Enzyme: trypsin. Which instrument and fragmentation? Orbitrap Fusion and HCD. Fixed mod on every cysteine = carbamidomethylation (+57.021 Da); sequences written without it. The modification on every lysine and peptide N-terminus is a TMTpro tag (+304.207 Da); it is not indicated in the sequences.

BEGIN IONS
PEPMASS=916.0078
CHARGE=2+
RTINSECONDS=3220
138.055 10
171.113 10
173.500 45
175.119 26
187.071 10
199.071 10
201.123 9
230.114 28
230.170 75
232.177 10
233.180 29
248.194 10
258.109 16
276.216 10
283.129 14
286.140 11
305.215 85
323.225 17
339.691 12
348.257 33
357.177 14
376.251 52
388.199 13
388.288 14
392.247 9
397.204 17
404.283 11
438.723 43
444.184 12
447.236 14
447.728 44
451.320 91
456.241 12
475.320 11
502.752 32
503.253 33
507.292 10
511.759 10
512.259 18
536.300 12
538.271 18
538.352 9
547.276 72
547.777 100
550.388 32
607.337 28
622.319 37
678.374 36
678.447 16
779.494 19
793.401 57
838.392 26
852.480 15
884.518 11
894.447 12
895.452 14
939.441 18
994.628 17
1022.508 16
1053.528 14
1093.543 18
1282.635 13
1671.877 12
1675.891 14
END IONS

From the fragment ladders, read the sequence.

Precursor (2+) at m/z 916.0078: neutral mass 1830.001 Da.

With water plus a proton (19.018) as the starting point, the y ladder from the C-terminus reads:
y1 451.320: +432.302 = K(+304.21)
y2 550.388: +99.068 = V
y3 678.447: +128.059 = Q
y4 779.494: +101.047 = T
Intact peptide (MH+) less the final y ion: 1051.51 = a gap (residues unknown)

b ions in order from the N-terminus, measured from a proton (1.007):
b1 376.251: +375.244 = A with the terminal +304.21
b2 507.292: +131.041 = M
b3 622.319: +115.027 = D
b5 838.392: +216.073 = a gap, perhaps D + T, or E + S
b6 939.441: +101.049 = T

Across the two ladders, b 939.441 to the complement of y 779.494: 113.08 = L/I

From these steps alone: AMD<gap 216.073>TLTQVK. Each L may be isoleucine.

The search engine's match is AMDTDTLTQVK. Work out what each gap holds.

TD accounts for the 216.073 gap (calc. 216.075).
The whole peptide comes to 1830.005 Da, against 1830.001 measured.

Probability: 0.99
Matched peaks: whole tag (305.215), a1 (348.257), b1 (376.251), y1 (451.320), b2 (507.292), y2 (550.388), b3 (622.319), y3 (678.447), y4 (779.494), b5 (838.392), b6 (939.441)